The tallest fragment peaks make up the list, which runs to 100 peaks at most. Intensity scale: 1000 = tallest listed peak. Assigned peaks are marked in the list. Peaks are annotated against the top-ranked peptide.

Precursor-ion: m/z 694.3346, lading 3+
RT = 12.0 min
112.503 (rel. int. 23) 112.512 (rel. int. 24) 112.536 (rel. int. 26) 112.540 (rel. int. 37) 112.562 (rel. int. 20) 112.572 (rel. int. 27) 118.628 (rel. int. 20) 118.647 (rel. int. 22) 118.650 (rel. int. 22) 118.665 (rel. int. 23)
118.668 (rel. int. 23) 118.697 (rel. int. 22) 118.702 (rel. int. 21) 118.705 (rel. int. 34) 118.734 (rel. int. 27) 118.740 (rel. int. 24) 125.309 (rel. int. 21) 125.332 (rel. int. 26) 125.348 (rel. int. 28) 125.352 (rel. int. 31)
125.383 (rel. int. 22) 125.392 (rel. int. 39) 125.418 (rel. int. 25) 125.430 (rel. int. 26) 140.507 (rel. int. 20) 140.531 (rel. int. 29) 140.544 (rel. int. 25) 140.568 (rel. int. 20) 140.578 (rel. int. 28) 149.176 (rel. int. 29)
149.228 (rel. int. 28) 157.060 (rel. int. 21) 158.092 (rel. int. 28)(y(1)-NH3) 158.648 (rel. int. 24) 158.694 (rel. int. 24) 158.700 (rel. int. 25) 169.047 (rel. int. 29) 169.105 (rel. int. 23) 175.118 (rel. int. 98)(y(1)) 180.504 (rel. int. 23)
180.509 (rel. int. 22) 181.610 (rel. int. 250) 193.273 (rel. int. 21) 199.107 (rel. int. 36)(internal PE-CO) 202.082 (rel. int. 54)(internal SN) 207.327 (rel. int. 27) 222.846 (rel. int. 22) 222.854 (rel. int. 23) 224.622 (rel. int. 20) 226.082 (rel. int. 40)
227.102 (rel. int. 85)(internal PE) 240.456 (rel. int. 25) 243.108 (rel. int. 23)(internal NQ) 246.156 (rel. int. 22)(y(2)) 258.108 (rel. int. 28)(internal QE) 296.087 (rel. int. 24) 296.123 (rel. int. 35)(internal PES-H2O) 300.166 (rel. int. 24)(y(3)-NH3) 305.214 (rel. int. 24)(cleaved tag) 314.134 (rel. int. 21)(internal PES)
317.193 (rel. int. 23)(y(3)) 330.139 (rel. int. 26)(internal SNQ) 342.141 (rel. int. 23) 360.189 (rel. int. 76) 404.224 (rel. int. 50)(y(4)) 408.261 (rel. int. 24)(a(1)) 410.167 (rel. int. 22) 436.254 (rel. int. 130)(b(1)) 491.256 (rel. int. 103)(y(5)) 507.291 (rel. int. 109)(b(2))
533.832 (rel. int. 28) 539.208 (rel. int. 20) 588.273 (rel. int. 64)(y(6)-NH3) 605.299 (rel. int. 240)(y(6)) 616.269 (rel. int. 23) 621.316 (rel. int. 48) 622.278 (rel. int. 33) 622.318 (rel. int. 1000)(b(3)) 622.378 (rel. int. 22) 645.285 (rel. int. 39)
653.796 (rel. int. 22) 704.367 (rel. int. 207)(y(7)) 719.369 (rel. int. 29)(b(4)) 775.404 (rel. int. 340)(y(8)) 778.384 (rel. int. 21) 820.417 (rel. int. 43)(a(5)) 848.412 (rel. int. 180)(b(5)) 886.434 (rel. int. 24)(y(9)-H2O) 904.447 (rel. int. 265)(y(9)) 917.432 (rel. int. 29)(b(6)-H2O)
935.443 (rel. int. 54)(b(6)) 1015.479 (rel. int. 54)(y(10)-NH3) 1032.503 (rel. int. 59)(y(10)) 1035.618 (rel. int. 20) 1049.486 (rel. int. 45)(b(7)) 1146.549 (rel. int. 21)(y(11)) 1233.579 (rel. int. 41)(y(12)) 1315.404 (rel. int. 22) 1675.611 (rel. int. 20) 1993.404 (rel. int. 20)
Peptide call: [TMTpro]-MADPESNQEAVNSSAAR (prob. 99%)
Mods: a TMTpro tag on the N-terminus | Theoretical neutral mass: 2079.9816 Da | Error: +0.2 ppm | Matched intensity: 66% | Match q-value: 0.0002 | Protein match: E3 ubiquitin-protein ligase TRIP12 (TRIP12, Q14669) | Location: 356-372

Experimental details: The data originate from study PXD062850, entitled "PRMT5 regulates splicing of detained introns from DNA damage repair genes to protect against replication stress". Material from Homo sapiens was analysed. Experimental condition: material: Merkel cell carcinoma cells. Peptides were produced with trypsin as the protease. Mass spectrometer: Orbitrap Eclipse. Fragmentation method: HCD.